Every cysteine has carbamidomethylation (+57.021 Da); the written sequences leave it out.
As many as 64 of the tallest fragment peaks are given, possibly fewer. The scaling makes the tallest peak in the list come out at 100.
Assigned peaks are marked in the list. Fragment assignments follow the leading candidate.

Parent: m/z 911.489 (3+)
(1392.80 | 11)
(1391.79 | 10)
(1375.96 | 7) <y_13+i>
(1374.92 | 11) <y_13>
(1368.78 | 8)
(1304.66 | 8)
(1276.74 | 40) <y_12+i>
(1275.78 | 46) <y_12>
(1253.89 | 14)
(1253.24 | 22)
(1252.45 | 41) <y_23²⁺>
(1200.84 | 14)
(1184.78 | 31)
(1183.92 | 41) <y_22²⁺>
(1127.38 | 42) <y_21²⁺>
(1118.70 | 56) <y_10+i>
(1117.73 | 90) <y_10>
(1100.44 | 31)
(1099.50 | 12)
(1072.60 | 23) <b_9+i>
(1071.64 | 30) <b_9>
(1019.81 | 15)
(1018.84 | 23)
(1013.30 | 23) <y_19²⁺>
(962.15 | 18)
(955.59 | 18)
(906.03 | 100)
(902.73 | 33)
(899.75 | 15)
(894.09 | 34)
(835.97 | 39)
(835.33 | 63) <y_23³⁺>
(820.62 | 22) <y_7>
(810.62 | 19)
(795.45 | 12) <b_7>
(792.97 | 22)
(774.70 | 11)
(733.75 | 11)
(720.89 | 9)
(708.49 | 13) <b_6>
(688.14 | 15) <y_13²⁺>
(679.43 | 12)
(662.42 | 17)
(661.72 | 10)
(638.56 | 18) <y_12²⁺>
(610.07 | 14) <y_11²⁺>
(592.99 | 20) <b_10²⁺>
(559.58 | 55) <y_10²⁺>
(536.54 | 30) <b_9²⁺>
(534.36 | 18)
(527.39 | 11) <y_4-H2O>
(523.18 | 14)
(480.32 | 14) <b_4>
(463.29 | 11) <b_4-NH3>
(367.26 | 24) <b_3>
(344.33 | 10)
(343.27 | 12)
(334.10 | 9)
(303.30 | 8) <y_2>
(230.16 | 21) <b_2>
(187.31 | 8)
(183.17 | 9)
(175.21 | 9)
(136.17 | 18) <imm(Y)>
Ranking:
* TQHLDLSYLLSSVGTPSLSSTEIRK [confident]
Molecular formula: C119H198N32O41; Calculated mass: 2731.4392 Da; Intensity explained: 55%; Backbone bonds with an ion: 13 of 24; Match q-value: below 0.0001; Order not fixed by the main ion series: T1-Q2, D5-L6, Y8-L9, P16-L18, S19-I23, R24-K25

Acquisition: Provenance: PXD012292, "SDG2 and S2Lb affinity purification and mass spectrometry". In terms of species, the sample is from Arabidopsis thaliana. Anti-GFP or anti-MYC trap immunoprecipitation from 10-day-old seedlings in modified RIPA buffer; single SDS-PAGE gel slice, in-gel trypsin/LysC digestion; nanoLC C18 100-min gradient on Orbitrap Fusion, HCD MS/MS in ion trap. Experimental condition: material: seedlings; time: 10 days old. For digestion, trypsin was used. Instrument for these spectra: Orbitrap Fusion. Expect fragment mass errors of up to 0.5 m/z.